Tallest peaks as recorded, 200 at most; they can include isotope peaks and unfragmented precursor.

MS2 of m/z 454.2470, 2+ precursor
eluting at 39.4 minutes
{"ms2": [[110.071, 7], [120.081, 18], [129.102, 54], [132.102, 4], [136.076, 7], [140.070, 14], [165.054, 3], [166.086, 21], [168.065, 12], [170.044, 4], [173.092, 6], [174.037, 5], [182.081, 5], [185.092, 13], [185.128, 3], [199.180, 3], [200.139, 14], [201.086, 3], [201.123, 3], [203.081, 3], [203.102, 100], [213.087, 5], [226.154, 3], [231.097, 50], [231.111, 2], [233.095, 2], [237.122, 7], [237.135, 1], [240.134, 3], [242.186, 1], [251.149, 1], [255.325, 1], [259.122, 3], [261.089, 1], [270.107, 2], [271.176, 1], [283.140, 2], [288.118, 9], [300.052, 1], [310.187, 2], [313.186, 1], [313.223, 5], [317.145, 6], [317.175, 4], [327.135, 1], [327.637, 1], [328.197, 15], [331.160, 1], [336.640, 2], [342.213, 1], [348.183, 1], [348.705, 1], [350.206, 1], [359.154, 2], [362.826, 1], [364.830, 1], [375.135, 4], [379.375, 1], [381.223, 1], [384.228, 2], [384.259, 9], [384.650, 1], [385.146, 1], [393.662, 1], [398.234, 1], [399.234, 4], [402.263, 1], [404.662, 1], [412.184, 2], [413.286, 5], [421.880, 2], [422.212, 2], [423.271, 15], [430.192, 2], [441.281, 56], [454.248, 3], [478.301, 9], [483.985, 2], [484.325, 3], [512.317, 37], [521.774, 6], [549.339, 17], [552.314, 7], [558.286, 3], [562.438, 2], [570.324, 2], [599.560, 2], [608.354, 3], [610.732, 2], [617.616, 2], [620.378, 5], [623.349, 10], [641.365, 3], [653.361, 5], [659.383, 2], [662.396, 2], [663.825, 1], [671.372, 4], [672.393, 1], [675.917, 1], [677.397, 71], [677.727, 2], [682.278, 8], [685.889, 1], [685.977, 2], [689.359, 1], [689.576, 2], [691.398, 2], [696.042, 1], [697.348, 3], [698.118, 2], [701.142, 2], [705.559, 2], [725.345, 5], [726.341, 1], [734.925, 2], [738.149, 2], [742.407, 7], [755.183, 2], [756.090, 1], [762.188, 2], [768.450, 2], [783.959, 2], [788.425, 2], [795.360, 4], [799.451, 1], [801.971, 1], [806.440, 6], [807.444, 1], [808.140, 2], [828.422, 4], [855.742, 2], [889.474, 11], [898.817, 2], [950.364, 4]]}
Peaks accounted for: 166.086 y1, 237.122 y2, 350.206 y3, 478.301 y4, 549.339 y5, 620.378 y6, 677.397 y7, 806.440 y8, 231.097 b2, 288.118 b3, 359.154 b4, 430.192 b5, 558.286 b6, 671.372 b7, 742.407 b8, 788.425 y8-H2O, 213.087 b2-H2O, 270.107 b3-H2O, 412.184 b5-H2O, 653.361 b7-H2O, 203.102 a2, 331.160 a4, 454.248 parent 2+, 185.128 int. IA, 200.139 int. AK, 242.186 int. KI, 271.176 int. AAK, 313.223 int. AKI, 328.197 int. GAAK, 384.259 int. AAKI, 120.081 Imm-F, 807.444 y8 isotope
Best candidate: TEGAAKIAF [99%]
Elemental formula: C41H66N10O13
Mass error: -1.8 ppm
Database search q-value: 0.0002
Species: Homo sapiens
Order taken from the database: none

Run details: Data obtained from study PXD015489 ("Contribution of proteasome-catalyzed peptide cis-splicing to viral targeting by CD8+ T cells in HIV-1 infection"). The biological material was derived from Homo sapiens. Experimental condition: strain: C8166; material: T cell line cells; treatment: uninfected; extract: HLA class I-bound peptides (W6/32 immunoprecipitation). The workflow contained no protease digestion step. Recorded on Orbitrap Fusion Lumos.